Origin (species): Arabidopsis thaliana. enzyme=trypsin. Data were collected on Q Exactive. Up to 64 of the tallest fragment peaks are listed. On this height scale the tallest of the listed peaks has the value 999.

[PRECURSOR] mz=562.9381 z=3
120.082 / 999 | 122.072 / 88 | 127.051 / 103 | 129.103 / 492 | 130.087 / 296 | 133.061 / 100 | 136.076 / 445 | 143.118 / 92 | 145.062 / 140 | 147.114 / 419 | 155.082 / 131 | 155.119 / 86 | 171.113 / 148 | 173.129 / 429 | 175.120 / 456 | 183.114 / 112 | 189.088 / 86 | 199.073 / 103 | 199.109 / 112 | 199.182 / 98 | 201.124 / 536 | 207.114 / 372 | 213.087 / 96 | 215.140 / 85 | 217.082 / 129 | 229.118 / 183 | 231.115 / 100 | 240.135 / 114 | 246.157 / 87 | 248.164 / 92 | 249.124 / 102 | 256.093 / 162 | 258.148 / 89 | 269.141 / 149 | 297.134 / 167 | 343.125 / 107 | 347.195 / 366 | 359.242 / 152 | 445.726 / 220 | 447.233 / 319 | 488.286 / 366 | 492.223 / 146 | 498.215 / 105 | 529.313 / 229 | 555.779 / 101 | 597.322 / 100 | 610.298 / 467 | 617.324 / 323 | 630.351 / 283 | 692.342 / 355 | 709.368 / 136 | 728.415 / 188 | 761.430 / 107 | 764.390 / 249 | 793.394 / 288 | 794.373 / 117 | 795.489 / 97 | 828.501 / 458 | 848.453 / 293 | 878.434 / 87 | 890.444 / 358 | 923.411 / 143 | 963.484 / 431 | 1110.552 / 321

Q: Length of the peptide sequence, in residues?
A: It contains 14 residues.

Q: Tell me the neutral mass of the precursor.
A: That works out to 1685.792 Da: (m/z − 1.00728) × 3.

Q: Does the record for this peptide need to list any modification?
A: Yes, the peptide bears oxidation on M1.

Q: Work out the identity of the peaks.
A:
175.120: y1 +R
246.157: y2 +A
359.242: y3 +L
488.286: y4 +E
617.324: y5 +E
764.390: y6 +F
878.434: y7 +N
498.215: b4
923.411: b8
120.082: imm. F

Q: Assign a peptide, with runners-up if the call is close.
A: M(ox)NVHPDVNFEELAR
Estimated confidence: near certain

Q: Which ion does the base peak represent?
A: The peak at m/z 120.082 is assigned to imm. F, which represents the immonium ion of phenylalanine.

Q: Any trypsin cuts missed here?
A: Count: 0.

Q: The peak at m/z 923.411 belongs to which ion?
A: The ion at m/z 923.411 is b8, corresponding to the first 8 residues (MNVHPDVN), charge 1+.

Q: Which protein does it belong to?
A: 26S proteasome regulatory subunit 6A homolog A (RPT5A, Q9SEI2), residues 358 to 371 (other genes whose proteins hold it: 4).